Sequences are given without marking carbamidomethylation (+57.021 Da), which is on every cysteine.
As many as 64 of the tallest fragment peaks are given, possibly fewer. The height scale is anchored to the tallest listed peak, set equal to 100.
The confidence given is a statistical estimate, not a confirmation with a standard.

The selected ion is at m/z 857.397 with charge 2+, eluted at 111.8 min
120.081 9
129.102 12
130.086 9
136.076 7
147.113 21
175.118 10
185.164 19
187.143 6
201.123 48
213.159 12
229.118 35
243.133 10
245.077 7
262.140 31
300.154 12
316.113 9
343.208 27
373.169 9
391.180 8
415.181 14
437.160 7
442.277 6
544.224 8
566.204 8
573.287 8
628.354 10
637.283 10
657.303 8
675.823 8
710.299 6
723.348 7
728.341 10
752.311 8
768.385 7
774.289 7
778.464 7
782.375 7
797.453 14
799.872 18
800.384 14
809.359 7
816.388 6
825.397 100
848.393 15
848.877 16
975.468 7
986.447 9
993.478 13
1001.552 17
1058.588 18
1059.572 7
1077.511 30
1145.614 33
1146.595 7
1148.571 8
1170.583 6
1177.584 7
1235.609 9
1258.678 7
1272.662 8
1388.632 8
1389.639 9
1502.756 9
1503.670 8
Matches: {"DLADELALVDVM[Oxidation]EDK + a sodium ion in place of a proton (+21.982 Da) (site open)": "90%"}
Protein match: L-lactate dehydrogenase A chain (Ldha, P06151) | Species: Mus musculus | Measured neutral mass: 1712.779 Da
Peak annotations:
y(1)-H2O	129.10
y(1)-NH3	130.09
y(1)	147.11
a(2)	201.12
b(2)	229.12
y(2)	262.14
b(3)	300.15
ADE internal	316.11
y(3)-H2O	373.17
y(3)	391.18
b(4)	415.18
b(5)	544.22
y(5)-CH4SO	573.29
y(5)	637.28
b(6)	657.30
y(6)-CH4SO	710.30
b(7)	728.34
y(6)	774.29
y(14)(2+)	799.87
y(7)-CH4SO	809.36
prec-CH4SO(2+)	825.40
prec-H2O(2+)	848.39
prec-NH3(2+)	848.88
y(8)	986.45
y(9)-CH4SO	993.48
b(10)	1077.51
y(10)	1170.58
y(11)-CH4SO	1235.61
b(14)-CH4SO	1503.67

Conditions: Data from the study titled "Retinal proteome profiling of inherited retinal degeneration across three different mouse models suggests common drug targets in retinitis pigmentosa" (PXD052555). Sample organism: Mus musculus. Retinal proteomes of inherited retinal degeneration mouse models were compared with age- and sex-matched wild-type mice to find shared disease pathways and possible drug targets in retinitis pigmentosa. This set holds the rd10 cohort reared in darkness to postnatal day 28, then moved to cyclic light and sampled at postnatal day 38, with 6 rd10 and 6 wild-type retinas analysed by data-dependent acquisition. The sample: material: retina; genotype: wild type; health: healthy; time: postnatal day 38; setting: dark rearing to postnatal day 28, then cyclic light rearing for 9 days; sex: female. Digestion of the proteins employed trypsin. Setup: Q Exactive, HCD.